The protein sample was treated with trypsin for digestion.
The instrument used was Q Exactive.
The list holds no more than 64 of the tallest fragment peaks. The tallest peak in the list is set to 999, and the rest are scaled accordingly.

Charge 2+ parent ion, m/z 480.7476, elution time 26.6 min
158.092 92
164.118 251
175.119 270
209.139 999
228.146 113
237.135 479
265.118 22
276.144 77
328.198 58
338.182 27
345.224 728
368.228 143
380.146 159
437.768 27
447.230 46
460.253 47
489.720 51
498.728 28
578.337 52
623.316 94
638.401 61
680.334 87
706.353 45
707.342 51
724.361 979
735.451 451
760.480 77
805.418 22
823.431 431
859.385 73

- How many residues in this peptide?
  The peptide is 8 residues long.

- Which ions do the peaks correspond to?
  175.119 y1+
345.224 y3+
460.253 y4+
623.316 y5+
724.361 y6+
823.431 y7+
237.135 b2+
338.182 b3+
158.092 y1-NH3+
328.198 y3-NH3+
706.353 y6-H2O+
707.342 y6-NH3+
805.418 y7-H2O+
209.139 a2+
265.118 TY internal
380.146 TYD internal

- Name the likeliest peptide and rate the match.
  1. HVTYDLGR, very strong

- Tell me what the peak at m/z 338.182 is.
  That's b3+ at m/z 338.182, in other words the first 3 residues (HVT), charge 1+.

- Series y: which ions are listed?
  y1, y3, y4, y5, y6 and y7.

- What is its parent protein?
  Fish-egg lectin (LOC106593762, A0A1S3QLI1), residues 249 to 256 (not unique: other genes encoding it, 10).

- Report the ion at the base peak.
  The m/z 209.139 peak is a2+, meaning the first 2 residues (HV), charge 1+, minus CO.